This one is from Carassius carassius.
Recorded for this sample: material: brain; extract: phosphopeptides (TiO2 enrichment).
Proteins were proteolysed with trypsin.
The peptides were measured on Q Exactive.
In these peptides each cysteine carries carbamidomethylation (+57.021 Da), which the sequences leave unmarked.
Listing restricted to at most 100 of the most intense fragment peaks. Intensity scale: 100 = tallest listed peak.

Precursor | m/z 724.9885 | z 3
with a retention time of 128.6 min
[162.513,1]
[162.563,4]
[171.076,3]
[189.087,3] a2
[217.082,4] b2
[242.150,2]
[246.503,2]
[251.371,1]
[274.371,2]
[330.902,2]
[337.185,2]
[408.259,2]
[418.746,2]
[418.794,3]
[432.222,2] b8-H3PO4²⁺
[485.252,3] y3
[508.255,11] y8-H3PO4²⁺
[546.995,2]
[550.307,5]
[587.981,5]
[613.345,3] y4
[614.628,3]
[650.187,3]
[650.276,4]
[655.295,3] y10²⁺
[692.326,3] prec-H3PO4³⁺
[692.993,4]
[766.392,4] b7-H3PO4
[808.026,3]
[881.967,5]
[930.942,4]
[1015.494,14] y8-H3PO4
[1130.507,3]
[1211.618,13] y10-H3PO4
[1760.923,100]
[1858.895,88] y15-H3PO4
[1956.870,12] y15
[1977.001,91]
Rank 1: TDPNRLS[Phospho]PVGS[Phospho]FEKYFR
How sure: fairly confident
Lower-ranked matches: nothing close
Mods: phosphorylation on S7 and phosphorylation on S11; Formula: C91H139N25O33P2; Precursor mass error: -0.3 ppm; Intensity explained: 39%; Cleavages seen: 4 of 16; Observed mass: 2171.944 Da; Order not fixed by the main ion series: T1-D2, P3-S7, P8-E13, Y15-R17